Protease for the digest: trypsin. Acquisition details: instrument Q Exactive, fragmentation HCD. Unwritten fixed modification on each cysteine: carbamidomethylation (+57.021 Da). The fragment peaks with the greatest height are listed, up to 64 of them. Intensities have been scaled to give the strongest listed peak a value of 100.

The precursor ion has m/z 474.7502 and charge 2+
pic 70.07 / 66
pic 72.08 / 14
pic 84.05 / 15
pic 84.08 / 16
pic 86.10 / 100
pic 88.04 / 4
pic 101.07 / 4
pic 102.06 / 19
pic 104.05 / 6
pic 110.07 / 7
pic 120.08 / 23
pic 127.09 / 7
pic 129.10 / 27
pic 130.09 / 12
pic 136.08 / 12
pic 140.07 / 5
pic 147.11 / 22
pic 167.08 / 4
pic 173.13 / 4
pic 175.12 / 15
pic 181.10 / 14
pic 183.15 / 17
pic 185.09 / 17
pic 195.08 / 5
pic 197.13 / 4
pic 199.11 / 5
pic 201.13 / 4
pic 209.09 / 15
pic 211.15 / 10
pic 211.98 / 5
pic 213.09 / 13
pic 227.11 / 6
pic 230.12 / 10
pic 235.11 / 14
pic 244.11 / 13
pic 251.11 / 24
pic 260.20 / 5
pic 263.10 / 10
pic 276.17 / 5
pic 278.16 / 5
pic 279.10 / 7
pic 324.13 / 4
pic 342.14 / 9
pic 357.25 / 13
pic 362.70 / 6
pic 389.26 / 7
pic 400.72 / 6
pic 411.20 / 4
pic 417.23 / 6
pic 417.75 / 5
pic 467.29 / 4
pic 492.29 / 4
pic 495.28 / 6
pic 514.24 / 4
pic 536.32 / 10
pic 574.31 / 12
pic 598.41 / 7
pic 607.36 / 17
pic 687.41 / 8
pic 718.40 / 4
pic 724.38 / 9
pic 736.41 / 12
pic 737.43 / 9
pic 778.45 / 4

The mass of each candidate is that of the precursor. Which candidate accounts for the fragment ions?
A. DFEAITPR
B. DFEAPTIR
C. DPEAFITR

Answer C: DPEAFITR.

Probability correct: 0.99
Ions assigned:
86.10 → imm. L/I
70.07 → imm. P
120.08 → imm. F
102.06 → imm. E
185.09 → a2
607.36 → y5
209.09 → int(PE-H2O)
175.12 → y1
84.05 → imm. E-H2O
213.09 → b2
736.41 → y6
536.32 → y4
342.14 → b3
389.26 → y3
227.11 → int(PE)
417.23 → y7++
195.08 → b2-H2O
199.11 → int(PE-CO)
276.17 → y2
88.04 → a1
718.40 → y6-H2O
324.13 → b3-H2O